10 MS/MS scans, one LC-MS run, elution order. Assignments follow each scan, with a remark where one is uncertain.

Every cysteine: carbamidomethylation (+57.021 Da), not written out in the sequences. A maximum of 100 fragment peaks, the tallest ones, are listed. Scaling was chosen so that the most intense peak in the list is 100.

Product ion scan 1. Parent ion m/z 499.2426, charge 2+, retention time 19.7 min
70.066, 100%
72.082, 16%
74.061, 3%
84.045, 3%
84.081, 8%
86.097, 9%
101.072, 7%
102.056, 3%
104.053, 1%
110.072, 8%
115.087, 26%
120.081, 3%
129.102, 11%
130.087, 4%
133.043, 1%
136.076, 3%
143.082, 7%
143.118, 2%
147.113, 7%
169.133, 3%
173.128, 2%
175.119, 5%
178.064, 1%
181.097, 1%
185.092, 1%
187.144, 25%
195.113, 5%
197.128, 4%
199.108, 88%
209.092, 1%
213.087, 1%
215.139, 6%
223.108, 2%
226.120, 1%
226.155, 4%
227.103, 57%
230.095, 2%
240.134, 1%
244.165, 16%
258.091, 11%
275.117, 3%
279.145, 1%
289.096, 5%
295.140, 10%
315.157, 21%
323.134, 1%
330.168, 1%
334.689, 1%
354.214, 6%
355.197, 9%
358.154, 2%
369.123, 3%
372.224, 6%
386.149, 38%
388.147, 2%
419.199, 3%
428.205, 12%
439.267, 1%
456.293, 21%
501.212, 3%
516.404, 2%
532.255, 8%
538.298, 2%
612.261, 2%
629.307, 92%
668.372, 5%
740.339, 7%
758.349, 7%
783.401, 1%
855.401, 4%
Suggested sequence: [Carbamyl]-VPEPCQPK
How sure: 0.99
Lower-ranked matches: none
Bond coverage: 7 of 7
Peak identities: 70.066: imm(P); 72.082: imm(V); 84.045: imm(E-H2O); 84.081: imm(K-NH3); 101.072: imm(Q); 102.056: imm(E); 115.087: a1; 129.102: y1-H2O; 130.087: y1-NH3; 133.043: imm(C(cam)); 143.082: b1; 147.113: y1; 199.108: int(PE-CO); 209.092: int(PE-H2O); 226.120: int(QP); 226.155: y2-H2O; 227.103: int(PE); 230.095: int(PC-CO); 240.134: b2; 244.165: y2; 258.091: int(PC); 289.096: int(CQ); 315.157: y5^2; 354.214: y3-H2O; 355.197: y3-NH3; 372.224: y3; 386.149: int(PCQ); 419.199: y7-H2O^2; 428.205: y7^2; 532.255: y4; 629.307: y5; 740.339: y6-H2O; 758.349: y6; 855.401: y7

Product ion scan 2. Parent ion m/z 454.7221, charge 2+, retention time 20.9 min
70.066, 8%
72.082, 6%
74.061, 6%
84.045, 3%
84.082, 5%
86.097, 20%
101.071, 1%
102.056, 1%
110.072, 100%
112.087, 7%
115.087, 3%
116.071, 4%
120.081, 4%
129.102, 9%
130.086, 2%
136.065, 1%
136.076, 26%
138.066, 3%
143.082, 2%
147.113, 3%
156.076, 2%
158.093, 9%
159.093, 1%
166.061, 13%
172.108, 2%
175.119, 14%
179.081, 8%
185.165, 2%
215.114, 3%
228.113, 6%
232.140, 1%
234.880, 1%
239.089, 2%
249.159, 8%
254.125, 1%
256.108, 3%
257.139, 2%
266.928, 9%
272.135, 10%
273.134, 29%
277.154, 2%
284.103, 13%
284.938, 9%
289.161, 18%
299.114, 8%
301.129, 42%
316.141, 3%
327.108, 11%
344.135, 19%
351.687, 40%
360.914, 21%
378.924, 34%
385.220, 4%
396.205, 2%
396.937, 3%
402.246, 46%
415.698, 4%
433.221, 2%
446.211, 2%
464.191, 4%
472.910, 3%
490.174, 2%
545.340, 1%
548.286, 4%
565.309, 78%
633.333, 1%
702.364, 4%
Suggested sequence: [Carbamyl]-YHYLGGR
How sure: 0.99
Lower-ranked matches: none
Bond coverage: 6 of 6 | Protein: NAD(P)H-hydrate epimerase (NAXE, Q8NCW5)
Peak identities: 86.097: imm(L/I); 110.072: imm(H); 112.087: imm(R-NH3); 136.076: imm(Y); 158.093: y1-NH3; 175.119: y1; 179.081: a1; 215.114: y2-NH3; 232.140: y2; 249.159: int(YL-CO); 272.135: y3-NH3; 273.134: int(HY-CO); 277.154: int(YL); 289.161: y3; 301.129: int(HY); 316.141: a2; 344.135: b2; 351.687: y6^2; 385.220: y4-NH3; 402.246: y4; 446.211: precursor-NH3^2; 548.286: y5-NH3; 565.309: y5; 702.364: y6

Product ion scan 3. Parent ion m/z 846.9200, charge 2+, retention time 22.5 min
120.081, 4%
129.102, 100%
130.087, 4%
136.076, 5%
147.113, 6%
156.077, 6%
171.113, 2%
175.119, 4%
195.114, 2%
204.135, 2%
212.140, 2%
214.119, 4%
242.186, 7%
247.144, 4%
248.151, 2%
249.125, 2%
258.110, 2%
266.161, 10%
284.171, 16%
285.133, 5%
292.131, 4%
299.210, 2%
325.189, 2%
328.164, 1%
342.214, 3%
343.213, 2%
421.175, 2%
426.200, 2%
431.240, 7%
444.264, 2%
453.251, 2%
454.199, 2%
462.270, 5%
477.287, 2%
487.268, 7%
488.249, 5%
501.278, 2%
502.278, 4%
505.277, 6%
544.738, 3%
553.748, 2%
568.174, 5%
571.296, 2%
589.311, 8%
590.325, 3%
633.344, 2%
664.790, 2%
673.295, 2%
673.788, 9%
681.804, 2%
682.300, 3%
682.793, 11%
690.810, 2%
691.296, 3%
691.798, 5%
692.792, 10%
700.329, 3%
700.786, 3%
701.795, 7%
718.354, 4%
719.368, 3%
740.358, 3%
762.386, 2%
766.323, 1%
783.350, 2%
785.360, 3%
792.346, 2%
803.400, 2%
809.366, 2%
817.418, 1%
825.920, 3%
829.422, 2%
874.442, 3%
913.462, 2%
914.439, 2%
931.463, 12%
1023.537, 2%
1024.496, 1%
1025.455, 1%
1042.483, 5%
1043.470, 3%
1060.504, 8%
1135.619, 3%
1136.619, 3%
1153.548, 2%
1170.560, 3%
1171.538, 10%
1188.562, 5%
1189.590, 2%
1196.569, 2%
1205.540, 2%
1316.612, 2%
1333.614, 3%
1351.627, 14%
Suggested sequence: [Carbamyl]-GLKYQEGGVESAFHK
How sure: 0.99
Lower-ranked matches: none
Bond coverage: 13 of 14 | Protein: Macrophage-capping protein (CAPG, P40121)
Peak identities: 120.081: imm(F); 129.102: y1-H2O; 130.087: y1-NH3; 136.076: imm(Y); 147.113: y1; 214.119: b2; 266.161: y2-H2O; 284.171: y2; 325.189: b3-NH3; 342.214: b3; 421.175: int(YQE); 431.240: y3; 487.268: b4-H2O; 488.249: b9^2; 502.278: y4; 505.277: b4; 571.296: y5-H2O; 589.311: y5; 718.354: y6; 740.358: y13^2; 762.386: b6; 817.418: y7; 874.442: y8; 913.462: y9-H2O; 914.439: y9-NH3; 931.463: y9; 1043.470: y10-NH3; 1060.504: y10; 1170.560: y11-H2O; 1171.538: y11-NH3; 1188.562: y11; 1333.614: y12-H2O; 1351.627: y12

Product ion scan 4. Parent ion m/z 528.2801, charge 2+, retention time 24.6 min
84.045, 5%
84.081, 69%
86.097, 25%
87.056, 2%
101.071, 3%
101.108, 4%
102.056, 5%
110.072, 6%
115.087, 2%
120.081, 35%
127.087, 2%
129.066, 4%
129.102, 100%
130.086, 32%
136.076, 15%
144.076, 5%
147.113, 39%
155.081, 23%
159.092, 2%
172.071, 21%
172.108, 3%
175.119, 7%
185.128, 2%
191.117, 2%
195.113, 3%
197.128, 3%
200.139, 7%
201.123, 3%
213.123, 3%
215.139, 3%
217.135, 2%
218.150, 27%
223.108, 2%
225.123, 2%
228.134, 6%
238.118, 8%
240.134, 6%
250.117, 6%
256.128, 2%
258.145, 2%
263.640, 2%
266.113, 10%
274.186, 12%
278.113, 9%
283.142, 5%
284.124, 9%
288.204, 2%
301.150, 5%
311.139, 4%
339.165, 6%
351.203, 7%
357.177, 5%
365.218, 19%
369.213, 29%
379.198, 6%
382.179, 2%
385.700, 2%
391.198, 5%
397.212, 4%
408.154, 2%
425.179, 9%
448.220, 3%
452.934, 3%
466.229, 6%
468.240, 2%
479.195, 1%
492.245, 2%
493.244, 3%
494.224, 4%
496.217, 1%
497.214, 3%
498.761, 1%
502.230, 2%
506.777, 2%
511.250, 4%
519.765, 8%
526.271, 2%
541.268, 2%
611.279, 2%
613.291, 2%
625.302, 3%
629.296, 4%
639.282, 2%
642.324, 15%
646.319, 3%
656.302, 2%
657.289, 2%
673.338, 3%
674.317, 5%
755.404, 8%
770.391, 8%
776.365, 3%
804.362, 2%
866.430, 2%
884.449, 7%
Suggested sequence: [Carbamyl]-KELNYFAK
How sure: 0.99
Lower-ranked matches: none
Bond coverage: 6 of 7 | Protein: Phosphoglycerate kinase 1 (PGK1, P00558)
Peak identities: 84.045: imm(E-H2O); 84.081: imm(K-NH3); 86.097: imm(L/I); 87.056: imm(N); 101.108: imm(K); 102.056: imm(E); 120.081: imm(F); 129.102: y1-H2O; 130.086: y1-NH3; 136.076: imm(Y); 147.113: y1; 172.108: b1; 200.139: y2-H2O; 201.123: y2-NH3; 218.150: y2; 256.128: b4-NH3^2; 283.142: b2-H2O; 284.124: b2-NH3; 301.150: b2; 339.165: int(ELN-H2O); 357.177: int(ELN); 365.218: y3; 382.179: int(YFA); 391.198: int(LNY); 397.212: b3-NH3; 425.179: int(NYF); 496.217: int(NYFA); 511.250: b4-NH3; 519.765: precursor-NH3^2; 625.302: y5-NH3; 642.324: y5; 674.317: b5-NH3; 755.404: y6; 884.449: y7

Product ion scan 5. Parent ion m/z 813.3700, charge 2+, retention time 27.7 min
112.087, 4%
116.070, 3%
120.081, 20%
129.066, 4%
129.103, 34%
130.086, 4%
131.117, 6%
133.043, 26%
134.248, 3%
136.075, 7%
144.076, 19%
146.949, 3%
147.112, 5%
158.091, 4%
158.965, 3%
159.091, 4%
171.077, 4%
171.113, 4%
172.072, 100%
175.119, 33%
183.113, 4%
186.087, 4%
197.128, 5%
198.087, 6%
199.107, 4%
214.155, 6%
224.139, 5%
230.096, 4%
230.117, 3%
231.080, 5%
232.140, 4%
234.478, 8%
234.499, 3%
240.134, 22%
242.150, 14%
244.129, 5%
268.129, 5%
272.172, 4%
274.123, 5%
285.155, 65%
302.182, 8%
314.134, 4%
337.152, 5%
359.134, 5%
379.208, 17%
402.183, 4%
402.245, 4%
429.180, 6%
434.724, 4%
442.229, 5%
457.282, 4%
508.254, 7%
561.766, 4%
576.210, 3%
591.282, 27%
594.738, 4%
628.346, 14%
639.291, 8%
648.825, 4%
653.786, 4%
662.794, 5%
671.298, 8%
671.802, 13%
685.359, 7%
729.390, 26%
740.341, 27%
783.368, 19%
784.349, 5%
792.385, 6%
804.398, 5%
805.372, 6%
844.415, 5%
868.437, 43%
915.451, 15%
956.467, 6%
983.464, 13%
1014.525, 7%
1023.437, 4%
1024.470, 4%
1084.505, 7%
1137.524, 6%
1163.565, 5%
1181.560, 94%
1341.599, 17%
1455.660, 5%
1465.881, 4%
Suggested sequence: [Carbamyl]-QLCPTDKTMEFGR
How sure: 0.90
Lower-ranked matches: none
Bond coverage: 12 of 12 | Protein: Unconventional myosin-Ig (MYO1G, B0I1T2)
Peak identities: 112.087: imm(R-NH3); 120.081: imm(F); 133.043: imm(C(cam)); 144.076: a1; 158.091: y1-NH3; 171.113: int(PT-CO); 172.072: b1; 175.119: y1; 199.107: int(PT); 232.140: y2; 244.129: int(DK); 268.129: b2-NH3; 274.123: int(LC); 285.155: b2; 314.134: int(PTD); 379.208: y3; 434.724: y7^2; 442.229: int(PTDK); 508.254: y4; 591.282: y10^2; 639.291: y5; 662.794: y11-NH3^2; 671.298: y11^2; 671.802: y11^2 isotope; 740.341: y6; 868.437: y7; 983.464: y8; 1084.505: y9; 1163.565: y10-H2O; 1181.560: y10; 1341.599: y11

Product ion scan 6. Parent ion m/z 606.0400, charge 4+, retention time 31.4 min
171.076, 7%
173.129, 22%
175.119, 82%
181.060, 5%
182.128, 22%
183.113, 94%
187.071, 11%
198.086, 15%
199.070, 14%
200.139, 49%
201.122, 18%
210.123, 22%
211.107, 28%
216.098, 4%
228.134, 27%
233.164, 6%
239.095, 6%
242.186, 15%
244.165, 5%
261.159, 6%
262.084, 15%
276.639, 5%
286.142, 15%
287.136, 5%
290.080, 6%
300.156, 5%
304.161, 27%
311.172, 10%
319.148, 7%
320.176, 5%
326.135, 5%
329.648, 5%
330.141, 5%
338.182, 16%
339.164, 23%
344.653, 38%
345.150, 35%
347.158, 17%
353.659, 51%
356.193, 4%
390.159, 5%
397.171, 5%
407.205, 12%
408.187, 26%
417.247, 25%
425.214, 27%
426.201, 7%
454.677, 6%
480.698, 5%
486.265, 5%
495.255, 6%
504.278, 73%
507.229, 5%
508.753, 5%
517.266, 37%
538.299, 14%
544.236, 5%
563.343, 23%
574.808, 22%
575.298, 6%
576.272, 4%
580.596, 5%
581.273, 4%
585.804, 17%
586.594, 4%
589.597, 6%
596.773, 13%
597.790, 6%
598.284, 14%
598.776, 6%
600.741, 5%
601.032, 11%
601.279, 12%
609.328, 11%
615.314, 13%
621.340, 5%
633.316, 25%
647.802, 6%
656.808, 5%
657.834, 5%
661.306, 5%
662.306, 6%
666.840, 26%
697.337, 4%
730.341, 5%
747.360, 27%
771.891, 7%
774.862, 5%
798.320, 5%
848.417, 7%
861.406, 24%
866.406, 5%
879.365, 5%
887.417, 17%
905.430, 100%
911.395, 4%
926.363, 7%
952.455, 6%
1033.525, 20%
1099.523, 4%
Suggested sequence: [Carbamyl]-Q[Deamidated]VQSLTCEVDALKGTNESLER
How sure: 0.55
Lower-ranked matches: [Carbamyl]-QVQ[Deamidated]SLTCEVDALKGTNESLER (0.20); [Carbamyl]-QVQSLTCEVDALKGTNESLER with an M+1 precursor (0.10)
Protein: Vimentin (VIM, P08670)
Peak identities (first sequence): 175.119: y1; 287.136: y2-NH3; 300.156: int(DAL); 304.161: y2; 417.247: y3; 486.265: y4-H2O; 504.278: y4; 508.753: y9-NH3^2; 517.266: y9^2; 609.328: y11^2; 615.314: y5-H2O; 633.316: y5; 657.834: y12-H2O^2; 666.840: y12^2; 730.341: y6-NH3; 747.360: y6; 771.891: y14-H2O^2; 848.417: y7; 887.417: y8-H2O; 905.430: y8; 1033.525: y9

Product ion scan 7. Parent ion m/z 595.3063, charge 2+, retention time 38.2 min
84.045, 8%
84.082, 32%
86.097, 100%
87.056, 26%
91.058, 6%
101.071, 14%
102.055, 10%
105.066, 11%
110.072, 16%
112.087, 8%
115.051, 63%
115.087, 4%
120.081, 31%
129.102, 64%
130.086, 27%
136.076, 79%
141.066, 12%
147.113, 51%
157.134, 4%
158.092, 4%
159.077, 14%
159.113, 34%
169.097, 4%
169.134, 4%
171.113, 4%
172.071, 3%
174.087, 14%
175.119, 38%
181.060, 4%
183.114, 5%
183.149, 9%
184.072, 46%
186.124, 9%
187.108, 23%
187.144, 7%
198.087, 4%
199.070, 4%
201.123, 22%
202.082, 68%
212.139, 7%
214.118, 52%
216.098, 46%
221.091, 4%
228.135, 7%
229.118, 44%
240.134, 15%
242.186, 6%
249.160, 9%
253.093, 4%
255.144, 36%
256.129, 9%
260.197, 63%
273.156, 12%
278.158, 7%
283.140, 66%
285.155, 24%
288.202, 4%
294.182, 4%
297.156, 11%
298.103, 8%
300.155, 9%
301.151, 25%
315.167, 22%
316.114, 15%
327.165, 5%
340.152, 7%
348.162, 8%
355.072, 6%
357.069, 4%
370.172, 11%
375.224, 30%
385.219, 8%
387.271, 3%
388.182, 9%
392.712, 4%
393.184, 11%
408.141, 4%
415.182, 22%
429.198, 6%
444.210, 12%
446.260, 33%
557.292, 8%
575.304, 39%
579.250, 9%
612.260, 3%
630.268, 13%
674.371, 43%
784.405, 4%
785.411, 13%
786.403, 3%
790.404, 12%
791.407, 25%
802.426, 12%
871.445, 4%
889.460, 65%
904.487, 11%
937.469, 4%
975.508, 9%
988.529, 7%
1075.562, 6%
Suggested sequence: [Carbamyl]-ASVSQVEADLK
How sure: 0.99
Lower-ranked matches: none
Bond coverage: 10 of 10 | Protein: Cytoskeleton-associated protein 4 (CKAP4, Q07065)
Peak identities: 84.045: imm(E-H2O); 84.082: imm(K-NH3); 86.097: imm(L/I); 87.056: a1; 101.071: imm(Q); 102.055: imm(E); 115.051: b1; 129.102: y1-H2O; 130.086: y1-NH3; 147.113: y1; 159.113: int(SV-CO); 169.097: int(SV-H2O); 174.087: a2; 184.072: b2-H2O; 187.108: int(SV); 198.087: int(SQ-H2O); 201.123: int(VE-CO); 202.082: b2; 216.098: int(SQ); 228.135: int(QV); 229.118: int(VE); 242.186: y2-H2O; 260.197: y2; 273.156: a3; 283.140: b3-H2O; 297.156: int(VSQ-H2O); 298.103: int(EAD-H2O); 300.155: int(VEA); 301.151: b3; 315.167: int(VSQ); 316.114: int(EAD); 370.172: b4-H2O; 375.224: y3; 388.182: b4; 392.712: y7-H2O^2; 415.182: int(VEAD); 429.198: int(EADL); 444.210: int(SQVE); 446.260: y4; 557.292: y5-H2O; 575.304: y5; 674.371: y6; 802.426: y7; 871.445: y8-H2O; 889.460: y8; 988.529: y9; 1075.562: y10

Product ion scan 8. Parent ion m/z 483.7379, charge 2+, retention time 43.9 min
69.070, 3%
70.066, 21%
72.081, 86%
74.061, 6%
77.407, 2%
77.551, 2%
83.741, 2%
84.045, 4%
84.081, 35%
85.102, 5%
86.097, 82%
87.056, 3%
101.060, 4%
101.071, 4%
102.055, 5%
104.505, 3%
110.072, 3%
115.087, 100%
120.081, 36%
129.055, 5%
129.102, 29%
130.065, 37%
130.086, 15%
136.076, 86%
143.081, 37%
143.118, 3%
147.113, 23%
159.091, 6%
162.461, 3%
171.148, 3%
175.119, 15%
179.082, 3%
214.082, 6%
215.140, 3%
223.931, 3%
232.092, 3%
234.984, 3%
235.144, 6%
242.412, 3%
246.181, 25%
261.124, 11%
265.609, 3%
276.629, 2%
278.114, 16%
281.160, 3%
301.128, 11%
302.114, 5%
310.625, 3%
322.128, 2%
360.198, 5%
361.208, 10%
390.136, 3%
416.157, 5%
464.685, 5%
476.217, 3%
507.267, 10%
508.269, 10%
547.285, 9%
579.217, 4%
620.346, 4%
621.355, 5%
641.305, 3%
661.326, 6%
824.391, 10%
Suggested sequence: [Carbamyl]-VYNWDVK
How sure: 0.99
Lower-ranked matches: none
Bond coverage: 6 of 6 | Protein: Prefoldin subunit 3 (VBP1, P61758)
Peak identities: 72.081: imm(V); 84.081: imm(K-NH3); 87.056: imm(N); 115.087: a1; 129.102: y1-H2O; 130.086: y1-NH3; 136.076: imm(Y); 143.081: b1; 147.113: y1; 159.091: imm(W); 246.181: y2; 278.114: int(YN); 301.128: int(NW); 302.114: int(WD); 361.208: y3; 416.157: int(NWD); 547.285: y4; 579.217: int(YNWD); 661.326: y5; 824.391: y6

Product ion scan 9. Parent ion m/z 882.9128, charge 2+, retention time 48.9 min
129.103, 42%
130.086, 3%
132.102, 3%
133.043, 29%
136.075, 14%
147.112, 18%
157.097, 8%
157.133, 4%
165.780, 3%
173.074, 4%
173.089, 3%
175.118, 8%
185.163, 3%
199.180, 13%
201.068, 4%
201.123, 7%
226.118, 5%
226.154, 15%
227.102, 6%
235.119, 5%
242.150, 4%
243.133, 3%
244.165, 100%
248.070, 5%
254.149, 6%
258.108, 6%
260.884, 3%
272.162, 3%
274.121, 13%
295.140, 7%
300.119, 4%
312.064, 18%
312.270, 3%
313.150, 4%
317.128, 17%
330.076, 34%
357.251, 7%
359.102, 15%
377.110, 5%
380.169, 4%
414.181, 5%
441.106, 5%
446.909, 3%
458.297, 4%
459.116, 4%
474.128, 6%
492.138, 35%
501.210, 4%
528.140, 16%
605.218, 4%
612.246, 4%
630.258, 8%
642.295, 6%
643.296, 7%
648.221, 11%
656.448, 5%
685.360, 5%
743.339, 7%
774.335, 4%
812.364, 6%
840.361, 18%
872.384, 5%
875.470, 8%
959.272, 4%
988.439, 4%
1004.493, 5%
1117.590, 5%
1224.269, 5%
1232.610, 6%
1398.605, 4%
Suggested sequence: [Carbamyl]-ICSEDIECSGLTIPK
How sure: 0.99
Lower-ranked matches: none
Bond coverage: 10 of 14 | Protein: Plakophilin-1 (PKP1, Q13835)
Peak identities: 129.103: a1; 130.086: y1-NH3; 133.043: imm(C(cam)); 147.112: y1; 157.097: b1; 226.154: y2-H2O; 244.165: y2; 254.149: int(GLT-H2O); 272.162: int(GLT); 317.128: b2; 357.251: y3; 359.102: int(CSE-H2O); 377.110: int(CSE); 458.297: y4; 492.138: int(CSED); 648.221: b5; 875.470: y8; 1004.493: y9; 1117.590: y10; 1232.610: y11

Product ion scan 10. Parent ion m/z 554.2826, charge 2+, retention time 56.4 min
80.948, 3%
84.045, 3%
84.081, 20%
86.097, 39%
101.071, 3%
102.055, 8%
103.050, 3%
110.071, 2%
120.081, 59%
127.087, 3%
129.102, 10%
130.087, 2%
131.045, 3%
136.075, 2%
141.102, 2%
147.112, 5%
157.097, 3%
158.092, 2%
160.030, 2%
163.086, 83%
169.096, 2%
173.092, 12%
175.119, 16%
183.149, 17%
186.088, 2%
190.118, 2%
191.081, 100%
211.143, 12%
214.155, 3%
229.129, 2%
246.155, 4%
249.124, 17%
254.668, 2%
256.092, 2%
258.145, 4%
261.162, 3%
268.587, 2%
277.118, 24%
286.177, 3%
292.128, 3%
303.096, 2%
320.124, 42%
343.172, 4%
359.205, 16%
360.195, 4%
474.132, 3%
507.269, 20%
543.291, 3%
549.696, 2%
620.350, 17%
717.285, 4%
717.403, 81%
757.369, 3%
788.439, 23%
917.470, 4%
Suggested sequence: [Carbamyl]-FEAPLFNAR
How sure: 0.99
Lower-ranked matches: none
Bond coverage: 8 of 8 | Protein: NADH-ubiquinone oxidoreductase 75 kDa subunit, mitochondrial (NDUFS1, P28331)
Peak identities: 84.045: imm(E-H2O); 86.097: imm(L/I); 102.055: imm(E); 120.081: imm(F); 141.102: int(AP-CO); 158.092: y1-NH3; 163.086: a1; 169.096: int(AP); 175.119: y1; 183.149: int(PL-CO); 186.088: int(NA); 191.081: b1; 211.143: int(PL); 229.129: y2-NH3; 246.155: y2; 292.128: a2; 320.124: b2; 343.172: y3-NH3; 359.205: y6^2; 360.195: y3; 507.269: y4; 543.291: int(PLFNA); 620.350: y5; 717.403: y6; 788.439: y7

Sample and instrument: The sample was sourced from Homo sapiens. Experimental condition: material: lung tissue; clinical group: lung squamous cell carcinoma tumor; method: label-free LC-MS/MS, Q Exactive, basic reversed-phase fractionation; fraction: bRPLC fraction 11. Enzymatic digestion was performed using trypsin. Frag. method: HCD.